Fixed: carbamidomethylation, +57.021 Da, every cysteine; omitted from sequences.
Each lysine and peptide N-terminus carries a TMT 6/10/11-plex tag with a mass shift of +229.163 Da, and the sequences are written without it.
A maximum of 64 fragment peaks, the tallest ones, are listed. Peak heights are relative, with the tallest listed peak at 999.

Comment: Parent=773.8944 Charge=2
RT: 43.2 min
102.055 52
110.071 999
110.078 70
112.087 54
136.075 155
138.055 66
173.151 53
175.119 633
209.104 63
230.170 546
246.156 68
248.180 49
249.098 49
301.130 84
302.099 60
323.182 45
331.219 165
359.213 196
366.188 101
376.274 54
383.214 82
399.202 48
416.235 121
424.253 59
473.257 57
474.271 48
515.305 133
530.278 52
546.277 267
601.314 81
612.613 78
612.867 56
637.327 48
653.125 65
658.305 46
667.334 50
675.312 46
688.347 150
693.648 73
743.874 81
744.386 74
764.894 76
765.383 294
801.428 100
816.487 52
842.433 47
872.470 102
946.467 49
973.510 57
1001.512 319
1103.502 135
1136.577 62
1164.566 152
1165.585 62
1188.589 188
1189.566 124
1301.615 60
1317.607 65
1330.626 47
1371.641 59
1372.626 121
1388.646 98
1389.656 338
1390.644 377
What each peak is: 175.119 = y1, 246.156 = y2, 383.214 = y3, 546.277 = y4, 675.312 = y5, 946.467 = y8, 1188.589 = y12, 359.213 = b1, 416.235 = b2, 473.257 = b3, 530.278 = b4, 601.314 = b5, 688.347 = b6, 801.428 = b7, 872.470 = b8, 1001.512 = b9, 1164.566 = b10, 1301.615 = b11, 366.188 = y3-NH3, 658.305 = y5-NH3, 331.219 = a1, 973.510 = a9, 1136.577 = a10, 764.894 = precursor-H2O 2+, 765.383 = precursor-NH3 2+, 209.104 = internal-HA, 301.130 = internal-YH, 102.055 = imm. E, 110.071 = imm. H, 112.087 = imm. R-NH3, 136.075 = imm. Y, 230.170 = cleaved tag
Call: EGGGASLAEYHAR
Probability: 99%
PTMs: only the fixed ones; Error: +0.3 ppm; Species: Canis lupus; Measured neutral mass: 1545.774 Da; Stretches of unproven order: none

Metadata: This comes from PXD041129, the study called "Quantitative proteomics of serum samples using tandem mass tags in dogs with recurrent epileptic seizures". The sample is from Canis lupus. Experimental condition: material: serum. Cleaved with trypsin. The instrument used was Q Exactive.